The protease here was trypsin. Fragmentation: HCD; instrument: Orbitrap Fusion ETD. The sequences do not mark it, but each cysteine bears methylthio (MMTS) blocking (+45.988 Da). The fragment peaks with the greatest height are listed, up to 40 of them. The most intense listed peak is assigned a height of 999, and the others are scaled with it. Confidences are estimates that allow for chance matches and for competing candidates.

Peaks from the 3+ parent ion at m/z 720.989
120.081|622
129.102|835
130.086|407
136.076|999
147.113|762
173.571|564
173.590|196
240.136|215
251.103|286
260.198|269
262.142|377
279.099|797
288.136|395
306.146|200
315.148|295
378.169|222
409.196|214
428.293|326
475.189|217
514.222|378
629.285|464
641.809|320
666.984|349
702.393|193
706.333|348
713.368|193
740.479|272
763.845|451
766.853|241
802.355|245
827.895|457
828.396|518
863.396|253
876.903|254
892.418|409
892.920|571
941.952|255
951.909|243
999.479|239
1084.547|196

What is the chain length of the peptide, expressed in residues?
Length: 18 residues.

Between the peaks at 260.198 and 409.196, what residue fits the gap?
The observed gap, 148.998, agrees with the residue mass of cysteine (C) with methylthio (MMTS) blocking, 148.997.

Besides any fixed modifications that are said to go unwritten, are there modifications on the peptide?
Yes, report deamidation on N13.

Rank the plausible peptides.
{"YDVEKDEPVRDAN[+0.9840]GYCIK": "highly likely"}

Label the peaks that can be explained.
y1 147.113, y2 260.198, y3 409.196, y5 629.285, y5^2+ 315.148, y11^2+ 641.809, y12^2+ 706.333, y13^2+ 763.845, y14^2+ 827.895, y15^2+ 892.418, y16^2+ 941.952, y17^2+ 999.479, b2 279.099, b3 378.169, b13^2+ 766.853, b15^2+ 876.903, y1-18 129.102, y1-17 130.086, a2 251.103, imm Y 136.076, y14^2+ 13C 828.396, y15^2+ 13C 892.920

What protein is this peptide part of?
Long-chain fatty acid transport protein 2 (Slc27a2, O35488), residues 399 to 416.

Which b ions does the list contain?
b2, b3, b13 and b15.

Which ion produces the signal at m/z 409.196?
The signal at m/z 409.196 is annotated y3: the last 3 residues (CIK), charge 1+.